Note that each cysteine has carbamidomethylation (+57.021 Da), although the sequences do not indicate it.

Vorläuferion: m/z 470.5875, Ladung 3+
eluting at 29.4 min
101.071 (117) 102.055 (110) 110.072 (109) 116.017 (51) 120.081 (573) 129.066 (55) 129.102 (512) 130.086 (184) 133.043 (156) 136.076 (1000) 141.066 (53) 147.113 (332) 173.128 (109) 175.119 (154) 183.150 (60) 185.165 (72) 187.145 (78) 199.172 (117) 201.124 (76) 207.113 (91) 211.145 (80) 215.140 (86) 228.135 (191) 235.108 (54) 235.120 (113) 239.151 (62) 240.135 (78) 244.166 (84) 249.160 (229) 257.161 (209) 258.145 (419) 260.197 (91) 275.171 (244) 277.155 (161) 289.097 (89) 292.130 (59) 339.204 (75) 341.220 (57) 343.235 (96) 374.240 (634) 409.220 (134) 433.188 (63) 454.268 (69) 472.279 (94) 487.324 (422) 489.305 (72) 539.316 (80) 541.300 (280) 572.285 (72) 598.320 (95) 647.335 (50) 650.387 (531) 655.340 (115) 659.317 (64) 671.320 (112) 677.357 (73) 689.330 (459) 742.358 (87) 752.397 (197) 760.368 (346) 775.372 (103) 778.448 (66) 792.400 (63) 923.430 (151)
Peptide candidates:
#1 KTIECGAYIVQK, probability 0.99
Formula: C62H104N16O19S | Error: +1.6 ppm | Bond coverage: 9 of 11 | From protein: Transketolase (tkt, A0A0B7GWP7) | Measured neutral mass: 1408.741 Da | Residues whose order the peaks leave open: K1-I3
Ions assigned: 101.071 = imm. Q | 102.055 = imm. E | 129.066 = internal GA | 129.102 = y1-H2O | 130.086 = y1-NH3 | 133.043 = imm. C(cam) | 136.076 = imm. Y | 147.113 = y1 | 187.145 = internal TI-CO | 207.113 = internal AY-CO | 215.140 = internal TI | 228.135 = internal VQ | 235.108 = internal AY | 244.166 = y4++ | 249.160 = internal YI-CO | 257.161 = y2-H2O | 258.145 = y2-NH3 | 275.171 = y2 | 277.155 = internal YI | 289.097 = internal CGA | 292.130 = internal GAY | 341.220 = internal IVQ | 343.235 = b3 | 374.240 = y3 | 454.268 = b4-H2O | 472.279 = b4 | 487.324 = y4 | 650.387 = y5 | 671.320 = b6-H2O | 689.330 = b6 | 742.358 = b7-H2O | 760.368 = b7 | 778.448 = y7 | 923.430 = b8

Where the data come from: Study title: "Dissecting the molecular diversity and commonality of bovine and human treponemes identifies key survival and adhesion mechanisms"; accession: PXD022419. Sample details: organism: Treponema phagedenis; material: cell pellet. The proteins were cleaved with trypsin. Instrument: Q Exactive.